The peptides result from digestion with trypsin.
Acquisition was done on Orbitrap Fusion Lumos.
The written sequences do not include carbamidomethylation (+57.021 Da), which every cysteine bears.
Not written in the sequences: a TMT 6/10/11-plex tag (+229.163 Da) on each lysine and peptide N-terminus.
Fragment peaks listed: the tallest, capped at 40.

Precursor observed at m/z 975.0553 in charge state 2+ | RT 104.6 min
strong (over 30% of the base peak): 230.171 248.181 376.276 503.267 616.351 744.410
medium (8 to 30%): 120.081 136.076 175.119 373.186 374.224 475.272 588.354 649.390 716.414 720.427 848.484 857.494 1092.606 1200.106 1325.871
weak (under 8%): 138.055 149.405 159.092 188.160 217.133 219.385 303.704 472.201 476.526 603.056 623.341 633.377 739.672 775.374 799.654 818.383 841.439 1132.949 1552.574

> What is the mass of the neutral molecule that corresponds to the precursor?
1948.096 Da, which is the difference m/z − 1.00728 multiplied by 2.

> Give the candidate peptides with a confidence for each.
GSELQLPFQACLK, 0.99

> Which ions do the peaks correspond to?
120.081: imm(F), 230.171: whole tag, 373.186: PFQ internal, 374.224: b2, 376.276: y1, 475.272: a3, 503.267: b3, 588.354: a4, 616.351: b4, 649.390: y3, 716.414: a5, 720.427: y4, 744.410: b5, 848.484: y5, 857.494: b6, 1092.606: y7

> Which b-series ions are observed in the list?
b2, b3, b4, b5 and b6.

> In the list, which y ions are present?
y1, y3, y4, y5 and y7.